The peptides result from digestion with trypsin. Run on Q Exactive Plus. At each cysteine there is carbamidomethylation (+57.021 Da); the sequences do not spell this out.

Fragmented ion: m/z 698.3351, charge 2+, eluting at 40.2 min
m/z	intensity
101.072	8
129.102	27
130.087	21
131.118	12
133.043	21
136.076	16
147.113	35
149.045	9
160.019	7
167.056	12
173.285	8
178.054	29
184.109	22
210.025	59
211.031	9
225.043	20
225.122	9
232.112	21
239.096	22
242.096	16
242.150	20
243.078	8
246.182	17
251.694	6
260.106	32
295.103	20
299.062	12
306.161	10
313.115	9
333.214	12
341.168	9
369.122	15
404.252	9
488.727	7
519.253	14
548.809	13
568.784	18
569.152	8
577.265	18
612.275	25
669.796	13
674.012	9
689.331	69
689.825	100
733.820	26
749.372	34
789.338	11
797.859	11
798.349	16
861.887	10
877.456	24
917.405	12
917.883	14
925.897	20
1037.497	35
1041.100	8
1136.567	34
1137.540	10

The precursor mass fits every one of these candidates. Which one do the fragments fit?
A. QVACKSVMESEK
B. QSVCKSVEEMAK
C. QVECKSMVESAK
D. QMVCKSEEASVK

Candidate D.

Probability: 0.99
Peak assignments: 101.072 is a1; 129.102 is y1-H2O; 130.087 is y1-NH3; 133.043 is imm(C(cam)); 147.113 is y1; 232.112 is a2; 242.096 is b2-H2O; 243.078 is b2-NH3; 246.182 is y2; 260.106 is b2; 333.214 is y3; 341.168 is b3-H2O; 404.252 is y4; 519.253 is y9^2+; 568.784 is y10^2+; 689.331 is precursor-H2O^2+; 689.825 is precursor-NH3^2+; 749.372 is y7; 877.456 is y8; 1037.497 is y9; 1136.567 is y10